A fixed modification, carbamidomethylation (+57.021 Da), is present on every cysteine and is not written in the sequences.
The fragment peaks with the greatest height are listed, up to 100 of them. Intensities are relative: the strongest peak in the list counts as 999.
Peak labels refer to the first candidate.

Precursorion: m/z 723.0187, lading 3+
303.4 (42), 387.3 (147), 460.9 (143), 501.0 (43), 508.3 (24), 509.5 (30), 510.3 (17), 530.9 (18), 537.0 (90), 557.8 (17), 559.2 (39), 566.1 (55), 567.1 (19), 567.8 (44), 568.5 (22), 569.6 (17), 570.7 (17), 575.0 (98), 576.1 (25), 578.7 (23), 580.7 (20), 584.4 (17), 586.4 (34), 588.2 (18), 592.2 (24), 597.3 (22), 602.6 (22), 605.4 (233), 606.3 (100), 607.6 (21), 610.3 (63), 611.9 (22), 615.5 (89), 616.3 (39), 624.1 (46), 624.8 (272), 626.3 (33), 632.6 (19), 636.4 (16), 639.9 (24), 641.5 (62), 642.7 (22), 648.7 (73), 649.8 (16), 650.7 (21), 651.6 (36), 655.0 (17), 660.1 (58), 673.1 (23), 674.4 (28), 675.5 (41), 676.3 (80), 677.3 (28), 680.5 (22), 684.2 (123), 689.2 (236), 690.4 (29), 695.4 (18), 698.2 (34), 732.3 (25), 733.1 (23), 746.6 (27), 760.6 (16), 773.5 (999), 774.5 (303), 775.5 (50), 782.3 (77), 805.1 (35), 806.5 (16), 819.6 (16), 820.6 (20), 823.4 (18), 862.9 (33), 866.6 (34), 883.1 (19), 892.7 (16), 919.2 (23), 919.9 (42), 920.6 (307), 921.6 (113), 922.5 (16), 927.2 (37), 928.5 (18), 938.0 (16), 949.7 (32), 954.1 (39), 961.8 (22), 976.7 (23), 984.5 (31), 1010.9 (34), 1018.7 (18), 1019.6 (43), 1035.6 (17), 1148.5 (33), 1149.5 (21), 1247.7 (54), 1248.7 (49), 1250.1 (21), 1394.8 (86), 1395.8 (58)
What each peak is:
508.3,y4
605.4,y5
676.3,y6
773.5,y7
387.3,y7²⁺
920.6,y8
1019.6,y9
673.1,y12²⁺
862.9,y16²⁺
976.7,y18²⁺
509.5,b11²⁺
1148.5,b12
575.0,b12²⁺
1394.8,b14
746.6,b15²⁺
460.9,b10²⁺ or y8²⁺
615.5,b13-H2O²⁺ or y11-H2O²⁺
624.8,y11²⁺ or b13²⁺
689.2,b14-H2O²⁺ or b14-NH3²⁺
606.3,y5 13C
677.3,y6 13C
774.5,y7 13C
921.6,y8 13C
1149.5,b12 13C
1395.8,b14 13C
Peptide: SGAINADHGPPMVFPAPFGRE (very high)
Mods: none
Chemical formula: C97H143N27O28S
Monoisotopic mass: 2166.0317 Da
Precursor error: +1.2 ppm
Cleavages seen: 10 of 20
Organism: Schizosaccharomyces pombe
Measured neutral mass: 2166.034 Da

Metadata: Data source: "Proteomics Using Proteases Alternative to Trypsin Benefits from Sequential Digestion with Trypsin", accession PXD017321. The sample was prepared from Schizosaccharomyces pombe OY26. Sample details: strain: oy26; material: whole cell lysate; extract: in-gel digest with GluC. The peptides result from digestion with Glu-C. Spectra from LTQ Orbitrap Elite, fragmentation method CID. Fragment tolerance: 0.5 m/z.